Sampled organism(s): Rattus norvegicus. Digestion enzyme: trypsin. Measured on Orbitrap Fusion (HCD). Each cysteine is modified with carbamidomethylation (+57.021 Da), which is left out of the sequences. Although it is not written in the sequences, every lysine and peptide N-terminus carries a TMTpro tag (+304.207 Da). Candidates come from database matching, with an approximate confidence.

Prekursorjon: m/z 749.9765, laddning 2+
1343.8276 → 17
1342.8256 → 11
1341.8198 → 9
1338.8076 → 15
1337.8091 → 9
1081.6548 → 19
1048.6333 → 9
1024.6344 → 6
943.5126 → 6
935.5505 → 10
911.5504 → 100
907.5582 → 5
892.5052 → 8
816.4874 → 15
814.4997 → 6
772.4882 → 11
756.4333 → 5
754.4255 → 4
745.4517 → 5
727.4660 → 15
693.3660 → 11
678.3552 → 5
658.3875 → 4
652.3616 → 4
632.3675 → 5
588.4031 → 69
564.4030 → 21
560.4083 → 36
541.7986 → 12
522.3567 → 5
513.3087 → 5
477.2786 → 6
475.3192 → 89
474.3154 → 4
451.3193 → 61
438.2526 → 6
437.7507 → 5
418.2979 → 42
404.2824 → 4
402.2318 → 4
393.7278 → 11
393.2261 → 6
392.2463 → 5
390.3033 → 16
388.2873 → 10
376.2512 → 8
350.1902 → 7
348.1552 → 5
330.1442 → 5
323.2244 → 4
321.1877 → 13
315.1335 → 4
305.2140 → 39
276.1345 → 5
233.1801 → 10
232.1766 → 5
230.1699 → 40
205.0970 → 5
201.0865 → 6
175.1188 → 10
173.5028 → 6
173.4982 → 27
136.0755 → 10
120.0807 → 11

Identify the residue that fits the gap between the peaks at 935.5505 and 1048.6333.
A gap of 113.0828 fits leucine or isoleucine (L/I), residue mass 113.0841.

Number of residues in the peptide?
8 residues long.

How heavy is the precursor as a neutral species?
Multiplying (m/z − 1.00728) by 2 gives a neutral mass of 1497.938 Da.

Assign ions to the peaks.
| m/z | ion |
|---|---|
| 911.5504 | y5 |
| 475.3192 | b2 |
| 588.4031 | b3 |
| 451.3193 | y1 |
| 418.2979 | b1 |
| 305.2140 | intact tag |
| 560.4083 | a3 |
| 564.4030 | y2 |
| 1081.6548 | y7 |
| 390.3033 | a1 |
| 727.4660 | y3 |
| 772.4882 | b5 |
| 136.0755 | imm(Y) |
| 935.5505 | b6 |
| 1048.6333 | b7 |
| 814.4997 | y4 |
| 1024.6344 | y6 |
| 348.1552 | internal PSY |
| 330.1442 | internal PSY-18 |
| 907.5582 | a6 |

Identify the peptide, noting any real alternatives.
LGLPSYLK
P(correct): 0.99
Runners-up: none found

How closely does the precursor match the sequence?
Expected m/z 749.9781; deviation -2.1 ppm.

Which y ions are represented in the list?
y1, y2, y3, y4, y5, y6 and y7.

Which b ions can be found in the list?
b1, b2, b3, b5, b6 and b7.

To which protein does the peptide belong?
Protein-serine O-palmitoleoyltransferase porcupine (Porcn, A0A8I5Y6B0), residues 45 to 52 (shared; other genes: 1).